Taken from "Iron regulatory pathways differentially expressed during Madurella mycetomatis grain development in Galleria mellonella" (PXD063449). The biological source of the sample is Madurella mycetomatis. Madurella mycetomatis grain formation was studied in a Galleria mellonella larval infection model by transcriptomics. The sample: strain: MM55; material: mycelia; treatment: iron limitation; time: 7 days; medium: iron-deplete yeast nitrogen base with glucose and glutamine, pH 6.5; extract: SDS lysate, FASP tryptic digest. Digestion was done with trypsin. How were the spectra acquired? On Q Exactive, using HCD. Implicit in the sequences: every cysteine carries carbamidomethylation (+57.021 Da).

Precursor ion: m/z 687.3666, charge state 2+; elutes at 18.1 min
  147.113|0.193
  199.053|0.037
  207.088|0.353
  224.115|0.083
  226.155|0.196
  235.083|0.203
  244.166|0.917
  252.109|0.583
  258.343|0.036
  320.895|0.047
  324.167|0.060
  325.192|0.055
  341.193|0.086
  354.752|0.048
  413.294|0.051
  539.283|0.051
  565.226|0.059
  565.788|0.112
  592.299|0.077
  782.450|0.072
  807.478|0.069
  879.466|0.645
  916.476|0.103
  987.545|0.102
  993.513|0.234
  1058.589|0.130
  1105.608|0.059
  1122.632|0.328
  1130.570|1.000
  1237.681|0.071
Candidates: {"HNPSRPVQVDPK": "90%"}
PTMs: none
Formula: C59H96N20O18
Calculated monoisotopic mass: 1372.7211 Da
Precursor mass error: -1.8 ppm
Intensity explained: 66%
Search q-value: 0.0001
From protein: Vacuolar protein sorting-associated protein 1 (MMYC01_209083, A0A175VUR8)
Location: 535-546
Protein's organism: Madurella mycetomatis
Neutral mass: 1372.719 Da
Order not shown by the fragments: H1-N2, P3-R5, P6-Q8, V9-D10
Fragment annotation:
- 147.113: y1
- 224.115: a2
- 226.155: y2-H2O
- 235.083: b2-NH3
- 244.166: y2
- 252.109: b2
- 341.193: PSR internal
- 539.283: PVQVD internal
- 565.788: b10 2+
- 592.299: b5
- 916.476: b8
- 1105.608: y10-NH3
- 1122.632: y10
- 1130.570: b10